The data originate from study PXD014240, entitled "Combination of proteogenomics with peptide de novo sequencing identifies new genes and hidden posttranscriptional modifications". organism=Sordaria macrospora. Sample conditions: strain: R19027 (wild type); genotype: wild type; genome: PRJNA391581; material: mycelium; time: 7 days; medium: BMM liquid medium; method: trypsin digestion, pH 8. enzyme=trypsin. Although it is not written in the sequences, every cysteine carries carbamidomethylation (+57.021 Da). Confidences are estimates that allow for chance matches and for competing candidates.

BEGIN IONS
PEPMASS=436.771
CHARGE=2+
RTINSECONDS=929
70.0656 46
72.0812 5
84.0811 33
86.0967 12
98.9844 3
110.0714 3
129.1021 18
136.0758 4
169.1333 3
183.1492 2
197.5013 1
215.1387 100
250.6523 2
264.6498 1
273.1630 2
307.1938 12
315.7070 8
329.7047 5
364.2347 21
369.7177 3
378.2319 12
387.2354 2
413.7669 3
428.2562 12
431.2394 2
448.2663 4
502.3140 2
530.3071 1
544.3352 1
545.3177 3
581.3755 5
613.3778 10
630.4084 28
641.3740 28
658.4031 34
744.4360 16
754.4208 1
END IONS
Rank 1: KYRPIPV
Match probability: 99%
Next best: none
Molecular formula: C42H69N11O9 | Theoretical neutral mass: 871.5280 Da | Matched intensity: 79% | Cleavages seen: 6 of 6 | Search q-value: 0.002 | Precursor neutral mass: 871.527 Da | Specificity: one end was not made by the enzyme
Fragment ions: 215.14 = y2+; 70.07 = immonium P; 658.40 = b5+; 84.08 = immonium K-NH3; 630.41 = a5+; 641.37 = b5-NH3+; 744.44 = y6+; 428.26 = precursor-NH3++; 86.10 = immonium L/I; 378.23 = b6++; 329.70 = b5++; 72.08 = immonium V; 581.38 = y5+; 448.27 = b3+; 136.08 = immonium Y; 545.32 = b4+; 369.72 = b6-NH3++; 431.24 = b3-NH3+; 273.16 = b4++; 264.65 = b4-NH3++; 530.31 = internal YRPI